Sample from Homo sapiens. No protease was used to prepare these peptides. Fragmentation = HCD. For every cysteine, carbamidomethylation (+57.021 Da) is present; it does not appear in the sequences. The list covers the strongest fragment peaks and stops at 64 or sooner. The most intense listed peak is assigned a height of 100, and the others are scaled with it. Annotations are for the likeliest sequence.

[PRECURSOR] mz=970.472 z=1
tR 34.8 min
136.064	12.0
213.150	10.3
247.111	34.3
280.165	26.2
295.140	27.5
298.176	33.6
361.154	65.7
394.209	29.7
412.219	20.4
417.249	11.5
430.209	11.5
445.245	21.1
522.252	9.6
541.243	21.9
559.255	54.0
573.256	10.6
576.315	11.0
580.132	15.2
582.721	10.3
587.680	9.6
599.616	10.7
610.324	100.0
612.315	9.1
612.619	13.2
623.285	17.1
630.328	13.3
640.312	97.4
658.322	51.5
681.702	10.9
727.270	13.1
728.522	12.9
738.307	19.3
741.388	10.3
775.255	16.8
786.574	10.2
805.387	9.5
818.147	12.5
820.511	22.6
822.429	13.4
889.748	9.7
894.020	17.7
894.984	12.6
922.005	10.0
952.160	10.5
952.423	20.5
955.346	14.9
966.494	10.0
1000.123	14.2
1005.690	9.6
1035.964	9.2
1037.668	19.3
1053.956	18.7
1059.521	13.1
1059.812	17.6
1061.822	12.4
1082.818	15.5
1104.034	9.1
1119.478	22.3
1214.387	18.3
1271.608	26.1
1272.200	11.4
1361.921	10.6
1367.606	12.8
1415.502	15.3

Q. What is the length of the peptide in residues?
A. 8 residues long.

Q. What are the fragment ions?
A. 412.219 [y3 +VFF]; 610.324 [y5 +PT]; 247.111 [b2 +M[+15.9949]V]; 361.154 [b3 +N]; 559.255 [b5 +PT]; 658.322 [b6 +V]; 805.387 [b7 +F]; 295.140 [y2-18]; 394.209 [y3-18]; 541.243 [b5-18]; 640.312 [b6-18]; 741.388 [b7-64]; 630.328 [a6]; 280.165 [internal PTV-18]; 298.176 [internal PTV]; 445.245 [internal PTVF]

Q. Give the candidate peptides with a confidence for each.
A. M[+15.9949]VNPTVFF - almost certain

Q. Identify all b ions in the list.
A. b2, b3, b5, b6 and b7.

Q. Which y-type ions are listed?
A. y3 and y5.